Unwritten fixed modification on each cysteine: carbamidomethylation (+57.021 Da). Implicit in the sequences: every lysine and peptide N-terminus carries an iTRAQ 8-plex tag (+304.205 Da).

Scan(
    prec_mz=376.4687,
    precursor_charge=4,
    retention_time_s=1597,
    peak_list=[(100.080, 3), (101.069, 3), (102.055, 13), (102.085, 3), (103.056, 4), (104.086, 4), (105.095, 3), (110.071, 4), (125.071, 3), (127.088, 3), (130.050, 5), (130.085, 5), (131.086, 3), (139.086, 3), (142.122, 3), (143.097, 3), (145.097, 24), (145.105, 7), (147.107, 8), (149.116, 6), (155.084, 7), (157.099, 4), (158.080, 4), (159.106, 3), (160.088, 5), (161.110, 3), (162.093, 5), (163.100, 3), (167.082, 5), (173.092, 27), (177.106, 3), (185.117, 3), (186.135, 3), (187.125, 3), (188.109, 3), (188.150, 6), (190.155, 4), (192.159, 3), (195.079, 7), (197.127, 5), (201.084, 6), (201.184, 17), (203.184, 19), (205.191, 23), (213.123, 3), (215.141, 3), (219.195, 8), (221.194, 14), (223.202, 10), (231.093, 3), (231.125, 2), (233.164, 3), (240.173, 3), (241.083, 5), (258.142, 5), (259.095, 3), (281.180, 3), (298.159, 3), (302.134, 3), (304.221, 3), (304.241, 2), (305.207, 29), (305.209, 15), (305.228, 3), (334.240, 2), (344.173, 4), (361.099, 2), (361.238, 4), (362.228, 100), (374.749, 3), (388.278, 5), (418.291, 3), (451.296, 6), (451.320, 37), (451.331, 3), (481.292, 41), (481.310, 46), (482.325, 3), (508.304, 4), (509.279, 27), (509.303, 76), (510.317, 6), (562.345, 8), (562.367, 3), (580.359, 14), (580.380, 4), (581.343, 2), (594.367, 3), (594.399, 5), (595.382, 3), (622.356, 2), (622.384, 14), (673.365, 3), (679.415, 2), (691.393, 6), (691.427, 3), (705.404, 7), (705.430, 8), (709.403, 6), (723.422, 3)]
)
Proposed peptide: GFLTAEEK (confident)
Mods: only the fixed ones
Formula: C54[13C]14H111N15[15N]2O20
Precursor error: -9.6 ppm
Residues whose order the peaks leave open: none
Ion assignments:
102.055 imm. E
302.134 int(TAE)
305.209 cleaved tag
334.240 a1
362.228 b1
451.320 y1
481.310 a2
509.303 b2
562.345 y2-H2O
580.359 y2
594.399 a3
622.384 b3
691.393 y3-H2O
705.430 b4-H2O
709.403 y3
723.422 b4

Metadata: Sample source (organism): Felis catus. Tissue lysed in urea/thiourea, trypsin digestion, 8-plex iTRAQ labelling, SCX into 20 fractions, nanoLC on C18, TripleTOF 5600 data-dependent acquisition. Sample conditions: time: 7 days post-infection. The digest was prepared with trypsin. Recorded on TripleTOF 5600.